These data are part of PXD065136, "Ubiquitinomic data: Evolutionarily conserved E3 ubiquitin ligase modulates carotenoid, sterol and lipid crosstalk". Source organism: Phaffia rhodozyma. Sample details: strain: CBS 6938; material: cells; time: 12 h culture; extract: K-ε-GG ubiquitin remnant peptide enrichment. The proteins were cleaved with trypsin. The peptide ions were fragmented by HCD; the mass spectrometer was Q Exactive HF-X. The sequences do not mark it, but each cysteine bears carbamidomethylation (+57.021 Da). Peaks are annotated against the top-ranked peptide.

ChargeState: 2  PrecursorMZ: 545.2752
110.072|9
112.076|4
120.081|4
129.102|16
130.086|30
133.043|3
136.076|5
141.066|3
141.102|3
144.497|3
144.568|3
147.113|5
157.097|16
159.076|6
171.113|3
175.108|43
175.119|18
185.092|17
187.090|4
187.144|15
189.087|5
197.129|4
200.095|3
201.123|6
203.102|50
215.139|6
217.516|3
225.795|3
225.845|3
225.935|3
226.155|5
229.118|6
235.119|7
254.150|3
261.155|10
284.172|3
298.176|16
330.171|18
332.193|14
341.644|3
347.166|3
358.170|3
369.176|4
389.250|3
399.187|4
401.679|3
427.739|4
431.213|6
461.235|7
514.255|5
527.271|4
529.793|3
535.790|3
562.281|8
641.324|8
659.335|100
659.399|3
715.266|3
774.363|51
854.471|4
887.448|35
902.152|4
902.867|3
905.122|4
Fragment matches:
- y1, 147.113
- y3, 261.155
- y4, 332.193
- y5, 461.235
- y6, 562.281
- y7, 659.335
- y7 2+, 330.171
- y8, 774.363
- y9, 887.448
- b2, 203.102
- b4, 431.213
- y1-H2O, 129.102
- y1-NH3, 130.086
- y7-H2O, 641.324
- b2-H2O, 185.092
- b3-H2O, 298.176
- a2, 175.108
- int TI-CO, 187.144
- int TI-H2O, 197.129
- int ID-CO, 201.123
- int TI, 215.139
- int ID, 229.118
- int PTEA, 399.187
Best candidate: TTIDPTEAGGK
Confidence in the match: 0.99
Modified residues: none | Molecular formula: C45H76N12O19 | Error: +0.8 ppm | Matched intensity: 72% | Backbone bonds with an ion: 8 of 10 | Measured neutral mass: 1088.536 Da